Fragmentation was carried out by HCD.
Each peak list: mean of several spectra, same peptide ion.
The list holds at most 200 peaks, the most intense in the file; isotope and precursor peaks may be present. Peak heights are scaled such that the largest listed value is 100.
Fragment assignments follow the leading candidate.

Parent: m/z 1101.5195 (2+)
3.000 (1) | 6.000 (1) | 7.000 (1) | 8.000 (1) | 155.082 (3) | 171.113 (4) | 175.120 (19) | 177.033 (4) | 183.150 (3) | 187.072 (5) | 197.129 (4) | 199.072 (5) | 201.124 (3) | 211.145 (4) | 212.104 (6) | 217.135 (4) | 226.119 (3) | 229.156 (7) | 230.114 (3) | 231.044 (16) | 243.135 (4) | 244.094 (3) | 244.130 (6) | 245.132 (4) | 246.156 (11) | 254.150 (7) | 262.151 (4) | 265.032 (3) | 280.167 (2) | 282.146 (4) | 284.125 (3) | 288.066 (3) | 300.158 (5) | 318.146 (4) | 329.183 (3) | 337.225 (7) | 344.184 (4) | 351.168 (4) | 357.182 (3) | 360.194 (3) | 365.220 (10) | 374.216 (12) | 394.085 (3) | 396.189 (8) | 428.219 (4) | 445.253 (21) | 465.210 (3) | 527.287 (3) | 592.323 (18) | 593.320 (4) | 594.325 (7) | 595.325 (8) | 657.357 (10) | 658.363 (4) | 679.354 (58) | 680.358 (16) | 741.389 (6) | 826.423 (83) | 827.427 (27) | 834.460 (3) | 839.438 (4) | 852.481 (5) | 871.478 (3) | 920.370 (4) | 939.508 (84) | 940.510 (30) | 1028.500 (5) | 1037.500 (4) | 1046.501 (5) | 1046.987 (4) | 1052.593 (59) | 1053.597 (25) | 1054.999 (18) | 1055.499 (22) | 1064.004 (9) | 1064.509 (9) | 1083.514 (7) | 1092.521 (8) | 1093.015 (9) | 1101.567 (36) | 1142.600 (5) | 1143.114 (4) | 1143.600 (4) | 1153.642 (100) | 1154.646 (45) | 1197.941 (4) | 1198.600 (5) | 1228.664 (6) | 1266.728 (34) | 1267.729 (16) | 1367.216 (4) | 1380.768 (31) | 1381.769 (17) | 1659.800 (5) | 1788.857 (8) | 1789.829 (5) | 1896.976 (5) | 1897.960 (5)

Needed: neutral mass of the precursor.
2201.024 Da; that is (m/z − 1.00728) times 2.

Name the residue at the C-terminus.
Arginine, symbol R.

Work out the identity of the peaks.
| m/z | ion |
|---|---|
| 1153.642 | y10 |
| 939.508 | y8 |
| 826.423 | y7 |
| 1052.593 | y9 |
| 679.354 | y6 |
| 1154.646 | y10 iso1 |
| 1266.728 | y11 |
| 1380.768 | y12 |
| 940.510 | y8 iso1 |
| 827.427 | y7 iso1 |
| 1053.597 | y9 iso1 |
| 445.253 | y4 |
| 175.120 | y1 |
| 592.323 | y5 |
| 1381.769 | y12 iso1 |
| 1267.729 | y11 iso1 |
| 680.358 | y6 iso1 |
| 374.216 | y3 |
| 246.156 | y2 |
| 1093.015 | p-H2O++ iso1 |
| 1788.857 | y13 |
| 396.189 | b4-H2O |
| 1092.521 | p-H2O++ |
| 187.072 | b2 |
| 300.158 | b3 |
| 282.146 | b3-H2O |
| 593.320 | y5 iso1 |
| 171.113 | int GI |
| 329.183 | int NLT |

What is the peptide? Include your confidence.
EGINC(+305.07)NLTLLFSFAQAR
Probability: 99%

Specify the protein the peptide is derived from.
Transaldolase B (talB, P0A870), residues 149 to 165 (shared; other genes: 1).

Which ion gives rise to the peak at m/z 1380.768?
The peak at m/z 1380.768 belongs to y12, i.e. the last 12 residues (NLTLLFSFAQAR), charge 1+.